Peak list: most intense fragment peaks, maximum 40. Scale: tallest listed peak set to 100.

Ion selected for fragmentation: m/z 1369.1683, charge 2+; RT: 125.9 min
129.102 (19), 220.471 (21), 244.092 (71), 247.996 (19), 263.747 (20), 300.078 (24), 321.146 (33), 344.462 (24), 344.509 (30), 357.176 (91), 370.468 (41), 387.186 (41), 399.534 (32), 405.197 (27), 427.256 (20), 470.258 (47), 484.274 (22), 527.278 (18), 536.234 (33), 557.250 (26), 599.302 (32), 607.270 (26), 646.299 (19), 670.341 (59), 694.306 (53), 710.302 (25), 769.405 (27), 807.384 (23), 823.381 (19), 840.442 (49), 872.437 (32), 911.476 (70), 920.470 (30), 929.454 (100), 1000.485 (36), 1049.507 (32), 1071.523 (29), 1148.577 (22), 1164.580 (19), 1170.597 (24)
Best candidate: DQIIEAVAAMSVM(+15.99)DVVELISAMEEK
Assignment confidence: 0.85
Other contenders: DQIIEAVAAM(+15.99)SVMDVVELISAMEEK (prob. 0.15)
Modified residues: oxidation on M13 | Monoisotopic mass: 2736.3272 Da | Explained intensity: 57% | Observed mass: 2736.322 Da | Residues whose order the peaks leave open: D1-Q2, M10-V15, E23-K25
Annotated peaks, assuming the first:
405.197,y3
536.234,y4
607.270,y5
694.306,y6
807.384,y7
920.470,y8
1049.507,y9
1148.577,y10
244.092,b2
357.176,b3
470.258,b4
599.302,b5
670.341,b6
769.405,b7
840.442,b8
911.476,b9
129.102,y1-H2O
387.186,y3-H2O
427.256,int IIEA
484.274,int QIIE

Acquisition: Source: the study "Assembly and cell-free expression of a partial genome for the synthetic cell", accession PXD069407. Recorded for this sample: material: cell-free expression reaction (PURE system); time: 16 h at 37 °C; extract: tryptic digest. The sample was digested using trypsin. The peptides were measured on Q Exactive.